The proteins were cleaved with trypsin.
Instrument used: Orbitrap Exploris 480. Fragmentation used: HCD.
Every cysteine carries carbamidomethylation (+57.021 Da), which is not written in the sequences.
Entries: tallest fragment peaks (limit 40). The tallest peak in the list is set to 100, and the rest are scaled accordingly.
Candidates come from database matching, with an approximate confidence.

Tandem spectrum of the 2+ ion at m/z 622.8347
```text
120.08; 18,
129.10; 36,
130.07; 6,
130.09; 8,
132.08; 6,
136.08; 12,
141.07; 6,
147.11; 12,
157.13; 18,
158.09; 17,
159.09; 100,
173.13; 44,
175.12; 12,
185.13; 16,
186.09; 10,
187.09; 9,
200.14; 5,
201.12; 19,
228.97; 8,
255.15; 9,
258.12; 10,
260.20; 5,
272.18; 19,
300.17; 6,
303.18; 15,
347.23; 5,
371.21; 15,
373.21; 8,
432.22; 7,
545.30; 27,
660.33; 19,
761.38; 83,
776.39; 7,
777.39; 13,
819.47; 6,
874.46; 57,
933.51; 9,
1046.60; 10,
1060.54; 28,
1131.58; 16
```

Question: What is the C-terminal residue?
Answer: Arginine, written R.

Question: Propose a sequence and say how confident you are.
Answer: IAWLTDIEQR (0.99)

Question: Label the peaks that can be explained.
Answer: 157.13 a2, 158.09 y1-NH3, 159.09 W immonium, 175.12 y1, 185.13 b2, 258.12 internal AW, 272.18 internal WL-CO, 300.17 internal WL, 303.18 y2, 371.21 b3, 432.22 y3, 545.30 y4, 660.33 y5, 761.38 y6, 874.46 y7, 1060.54 y8, 1131.58 y9